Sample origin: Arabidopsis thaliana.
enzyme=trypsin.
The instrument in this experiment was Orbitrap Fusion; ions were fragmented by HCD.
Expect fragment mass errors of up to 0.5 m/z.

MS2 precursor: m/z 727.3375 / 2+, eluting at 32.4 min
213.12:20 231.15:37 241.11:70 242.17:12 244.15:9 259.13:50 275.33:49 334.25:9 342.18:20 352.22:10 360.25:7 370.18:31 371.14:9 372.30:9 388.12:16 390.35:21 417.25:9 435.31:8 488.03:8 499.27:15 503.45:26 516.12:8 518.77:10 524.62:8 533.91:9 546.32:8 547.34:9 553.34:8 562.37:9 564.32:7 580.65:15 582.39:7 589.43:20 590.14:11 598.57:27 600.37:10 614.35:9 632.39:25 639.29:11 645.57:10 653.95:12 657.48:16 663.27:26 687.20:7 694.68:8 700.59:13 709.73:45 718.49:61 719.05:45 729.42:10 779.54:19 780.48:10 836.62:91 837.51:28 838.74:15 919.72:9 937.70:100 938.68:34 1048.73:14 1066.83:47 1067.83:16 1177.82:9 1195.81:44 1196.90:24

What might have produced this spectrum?
EEEETGFELDKK [very strong, 99%]

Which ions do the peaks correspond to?
* 275.33 = y2+
* 390.35 = y3+
* 503.45 = y4+
* 632.39 = y5+
* 779.54 = y6+
* 836.62 = y7+
* 937.70 = y8+
* 1066.83 = y9+
* 533.91 = y9++
* 1195.81 = y10+
* 598.57 = y10++
* 663.27 = y11++
* 259.13 = b2+
* 388.12 = b3+
* 1048.73 = y9-H2O+
* 241.11 = b2-H2O+
* 370.18 = b3-H2O+
* 499.27 = b4-H2O+
* 600.37 = b5-H2O+
* 657.48 = b6-H2O+
* 231.15 = a2+
* 360.25 = a3+
* 718.49 = parent-H2O++
* 371.14 = b3-H2O+ M+1
* 780.48 = y6+ M+1
* 837.51 = y7+ M+1
* 938.68 = y8+ M+1
* 1067.83 = y9+ M+1
* 1196.90 = y10+ M+1

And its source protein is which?
Protein PLASTID TRANSCRIPTIONALLY ACTIVE 12, chloroplastic (PTAC12, F4IHY7), residues 195 to 206.

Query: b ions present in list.
b2 and b3.